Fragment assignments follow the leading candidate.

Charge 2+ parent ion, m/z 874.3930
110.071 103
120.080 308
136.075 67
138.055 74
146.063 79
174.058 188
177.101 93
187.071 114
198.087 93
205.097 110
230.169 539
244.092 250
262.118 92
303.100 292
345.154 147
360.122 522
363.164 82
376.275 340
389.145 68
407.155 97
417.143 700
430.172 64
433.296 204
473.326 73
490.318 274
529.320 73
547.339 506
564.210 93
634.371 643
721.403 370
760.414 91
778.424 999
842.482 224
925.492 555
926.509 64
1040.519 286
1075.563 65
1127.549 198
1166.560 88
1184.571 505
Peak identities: 120.080 -> imm(F), 146.063 -> a1, 174.058 -> b1, 177.101 -> internal GF-CO, 187.071 -> internal EG, 205.097 -> internal GF, 230.169 -> intact tag, 244.092 -> internal EGG, 262.118 -> internal GGF, 303.100 -> b2, 360.122 -> b3, 376.275 -> y1, 389.145 -> a4, 407.155 -> internal FGSD, 417.143 -> b4, 433.296 -> y2, 490.318 -> y3, 547.339 -> y4, 564.210 -> b5, 634.371 -> y5, 721.403 -> y6, 760.414 -> y7-H2O, 778.424 -> y7, 925.492 -> y8, 1040.519 -> y9, 1127.549 -> y10, 1166.560 -> y11-H2O, 1184.571 -> y11
Top candidate: (ac)-MEGGFGSDFGSSGGGK(tmt) (0.99)
Modified residues: acetylation on the N-terminus and a TMT 6/10/11-plex tag on K16 | Molecular formula: C71[13C]4H111N18[15N]O27S | Calculated mass: 1746.7722 Da | Precursor mass error: -0.4 ppm | Backbone bonds with an ion: 15 of 15 | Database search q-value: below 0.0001 | From protein: Mitochondrial import inner membrane translocase subunit (TIMM13, A0ABI7YMX0)

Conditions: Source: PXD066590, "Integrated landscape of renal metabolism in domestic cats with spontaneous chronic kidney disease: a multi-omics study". Organism(s): Felis catus. Conditions of this sample: material: kidney cortex. The sample was digested using trypsin. Recorded on Orbitrap Fusion Lumos.